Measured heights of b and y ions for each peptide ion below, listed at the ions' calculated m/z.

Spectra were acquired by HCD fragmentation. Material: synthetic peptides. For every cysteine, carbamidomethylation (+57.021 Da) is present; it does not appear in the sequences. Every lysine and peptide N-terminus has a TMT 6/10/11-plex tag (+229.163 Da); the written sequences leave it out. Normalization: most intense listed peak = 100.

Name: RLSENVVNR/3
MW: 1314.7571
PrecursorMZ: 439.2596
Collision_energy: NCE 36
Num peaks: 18
175.119 67 y1
193.639 17 b1^2
289.162 33 y2
358.219 26 b4^2
386.271 6 b1
388.230 72 y3
415.240 100 b5^2
464.774 51 b6^2
487.299 34 y4
514.309 15 b7^2
571.330 21 b8^2
601.342 43 y5
715.430 10 b4
730.384 13 y6
817.416 16 y7
829.473 34 b5
928.541 13 b6
930.500 17 y8

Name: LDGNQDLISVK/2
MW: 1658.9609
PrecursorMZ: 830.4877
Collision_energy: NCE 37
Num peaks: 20
343.254 33 b1
376.276 84 y1
458.281 88 b2
475.344 29 y2
515.303 12 b3
562.376 80 y3
629.346 20 b4
675.460 27 y4
757.404 15 b5
788.544 38 y5
872.431 100 b6
903.571 11 y6
985.515 43 b7
1031.630 5 y7
1098.599 28 b8
1145.673 3 y8
1185.631 16 b9
1202.694 20 y9
1284.700 7 b10
1317.721 9 y10

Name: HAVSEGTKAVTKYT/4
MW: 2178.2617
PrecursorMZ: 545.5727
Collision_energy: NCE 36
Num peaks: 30
120.066 3 y1
184.118 9 b1^2
219.637 21 b2^2
269.171 24 b3^2
283.129 8 y2
312.687 24 b4^2
367.229 54 b1
377.208 15 b5^2
405.719 11 b6^2
423.584 17 b8^3
438.266 100 b2
456.243 2 b7^2
537.335 44 b3
624.367 15 b4
633.054 26 b12^3
640.387 22 y3
670.390 21 b9^2
685.426 9 y8^2
687.408 2 b13^3
713.937 39 y9^2
719.925 6 b10^2
741.434 59 y4
753.409 6 b5
770.448 3 b11^2
778.458 14 y10^2
810.431 3 b6
821.974 48 y11^2
840.503 11 y5
871.509 3 y12^2
911.540 8 y6

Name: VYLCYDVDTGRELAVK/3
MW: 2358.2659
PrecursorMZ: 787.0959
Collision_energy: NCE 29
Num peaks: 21
329.239 11 b1
376.276 12 y1
475.344 6 y2
492.302 5 b2
546.381 3 y3
551.843 100 y8^2
605.386 5 b3
658.890 70 y10^2
765.417 12 b4
788.508 5 y5
797.936 5 y12^2
850.911 5 b12^2
877.951 7 y13^2
907.453 2 b13^2
928.480 3 b5
934.493 9 y14^2
992.506 7 b15^2
1016.025 27 y15^2
1043.507 29 b6
1142.575 5 b7
1257.602 33 b8

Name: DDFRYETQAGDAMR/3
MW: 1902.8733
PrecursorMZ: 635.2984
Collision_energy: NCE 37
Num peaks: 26
175.119 44 y1
306.159 3 y2
345.197 17 b1
377.197 77 y3
382.200 13 b4^2
460.224 100 b2
463.732 2 b5^2
492.223 3 y4
528.253 12 b6^2
549.245 13 y5
578.777 3 b7^2
607.292 8 b3
620.282 20 y6
642.807 11 b8^2
649.301 2 y11^2
678.325 5 b9^2
706.836 4 b10^2
722.836 95 y12^2
748.341 9 y7
764.349 85 b11^2
780.349 10 y13^2
799.868 18 b12^2
849.388 16 y8
865.388 5 b13^2
978.431 5 y9
1141.494 7 y10